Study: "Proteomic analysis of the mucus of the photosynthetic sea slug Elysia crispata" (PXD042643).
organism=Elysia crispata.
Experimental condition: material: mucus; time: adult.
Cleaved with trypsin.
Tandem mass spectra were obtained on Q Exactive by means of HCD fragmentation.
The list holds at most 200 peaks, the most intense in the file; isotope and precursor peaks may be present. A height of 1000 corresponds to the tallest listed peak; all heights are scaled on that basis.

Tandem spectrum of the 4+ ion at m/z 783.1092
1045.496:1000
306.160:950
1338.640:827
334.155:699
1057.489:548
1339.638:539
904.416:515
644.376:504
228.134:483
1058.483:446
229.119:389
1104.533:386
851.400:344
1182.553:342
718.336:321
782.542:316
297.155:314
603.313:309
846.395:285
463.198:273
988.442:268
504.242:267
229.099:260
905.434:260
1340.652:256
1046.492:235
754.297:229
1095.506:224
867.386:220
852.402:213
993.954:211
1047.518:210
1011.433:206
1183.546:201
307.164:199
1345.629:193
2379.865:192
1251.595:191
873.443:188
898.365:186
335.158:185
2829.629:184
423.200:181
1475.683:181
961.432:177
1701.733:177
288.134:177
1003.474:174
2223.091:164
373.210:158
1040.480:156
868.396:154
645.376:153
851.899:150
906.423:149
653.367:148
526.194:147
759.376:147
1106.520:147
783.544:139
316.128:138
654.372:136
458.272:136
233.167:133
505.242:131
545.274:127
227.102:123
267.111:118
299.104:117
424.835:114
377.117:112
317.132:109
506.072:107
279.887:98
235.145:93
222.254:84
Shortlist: {"FWEVISDEHGIDPTGTYHGDNDLQLDR": "90%"}
Chemical formula: C137H197N37O48 | Share of listed intensity explained: 34% | Bonds covered: 9 of 26 | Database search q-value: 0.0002 | Protein: Tubulin beta chain (RRG08_022476, A0AAE1D8E3) | Residues: 20-46 | Residues whose order the peaks leave open: F1-W2, V4-H9, G10-D12, P13-T16, G19-D20, N21-D22, L23-R27
Peak annotations:
  644.376 y5
  873.443 y7
  1045.496 y9
  1182.553 y10
  1345.629 y11
  851.400 y15^2+
  993.954 y18^2+
  334.155 b2
  463.198 b3
  988.442 b8-18
  306.160 a2
  423.200 HGID internal
  307.164 a2 13C
  335.158 b2 13C
  645.376 y5 13C
  851.899 y15^2+ 13C
  852.402 y15^2+ 13C2
  1046.492 y9 13C
  1183.546 y10 13C